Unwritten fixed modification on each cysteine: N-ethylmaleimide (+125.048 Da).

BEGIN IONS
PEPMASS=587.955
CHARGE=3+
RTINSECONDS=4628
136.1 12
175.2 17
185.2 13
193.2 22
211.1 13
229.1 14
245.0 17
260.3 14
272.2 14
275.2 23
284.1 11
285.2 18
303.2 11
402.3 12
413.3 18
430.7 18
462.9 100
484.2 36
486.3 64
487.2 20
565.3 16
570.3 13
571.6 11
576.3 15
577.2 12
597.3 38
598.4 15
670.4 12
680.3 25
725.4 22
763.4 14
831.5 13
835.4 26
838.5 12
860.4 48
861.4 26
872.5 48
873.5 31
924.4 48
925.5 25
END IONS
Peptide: DPAEALQLPM[+15.9949]DYVQR, almost certain, 99%
Formula: C76H120N20O26S | Calculated monoisotopic mass: 1760.8403 Da | Explained intensity: 48% | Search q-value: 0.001 | From protein: Phenylalanine--tRNA ligase alpha subunit (FARSA, Q9Y285) | Protein positions: 281-295 | Taxon: Homo sapiens | Precursor neutral mass: 1760.843 Da | Order not fixed by the main ion series: D1-A3, P9-M10
Marked peaks: 462.9 y7^2, 924.4 y7, 597.3 b6, 484.2 b5, 680.3 y5, 925.5 y7+i, 725.4 b7, 285.2 y2-H2O, 413.3 b4, 175.2 y1, 565.3 y4, 598.4 b6+i, 185.2 a2, 402.3 y3, 838.5 b8, 136.1 immonium Y, 284.1 b3, 303.2 y2

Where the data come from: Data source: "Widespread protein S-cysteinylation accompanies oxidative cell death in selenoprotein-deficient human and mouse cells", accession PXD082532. The study's record names Homo sapiens and Mus musculus. Experimental condition: extract: in-gel tryptic digest. Proteins were subjected to digestion with trypsin. Instrument: Orbitrap Fusion Lumos, HCD. Fragment tolerance: 0.5 m/z.